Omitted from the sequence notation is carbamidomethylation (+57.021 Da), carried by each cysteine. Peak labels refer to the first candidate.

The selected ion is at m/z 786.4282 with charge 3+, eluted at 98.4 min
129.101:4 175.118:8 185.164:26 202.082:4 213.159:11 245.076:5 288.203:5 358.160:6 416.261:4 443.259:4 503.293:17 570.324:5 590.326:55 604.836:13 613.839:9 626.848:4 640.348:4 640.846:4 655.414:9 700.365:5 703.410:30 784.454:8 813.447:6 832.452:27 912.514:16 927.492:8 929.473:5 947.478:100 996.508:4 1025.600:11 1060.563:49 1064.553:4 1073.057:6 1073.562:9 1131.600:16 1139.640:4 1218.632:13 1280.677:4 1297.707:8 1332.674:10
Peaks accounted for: 175.118 y1 | 185.164 a2 | 202.082 internal-SN | 213.159 b2 | 245.076 internal-DE | 288.203 y2 | 358.160 internal-IDE | 416.261 y3 | 443.259 internal-LSNK | 503.293 y4 | 570.324 b10++ | 590.326 y5 | 604.836 b11-H2O++ | 613.839 b11++ | 640.348 b12-H2O++ | 640.846 b12-NH3++ | 655.414 b6 | 703.410 y6 | 784.454 b7 | 832.452 y7 | 912.514 b8 | 929.473 y8-H2O | 947.478 y8 | 1025.600 b9 | 1060.563 y9 | 1064.553 y19-NH3++ | 1073.057 y19++ | 1073.562 y19++ iso1 | 1131.600 y10 | 1139.640 b10 | 1218.632 y11 | 1280.677 b12-NH3 | 1297.707 b12 | 1332.674 y12
Match: VLSNKIEQLNSAIDEISSQLR
Posterior probability: 99%
Modified residues: none
Formula: C100H173N29O36
Calculated mass: 2356.2598 Da
Precursor error: +1.3 ppm
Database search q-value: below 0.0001

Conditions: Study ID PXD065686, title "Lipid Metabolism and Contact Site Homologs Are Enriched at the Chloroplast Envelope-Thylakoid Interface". The origin of the sample is Lathyrus oleraceus. The sample: material: chloroplast membrane fraction; extract: sucrose gradient membrane fraction, in-gel tryptic digest. Cleaved with trypsin. Instrument = Orbitrap Eclipse.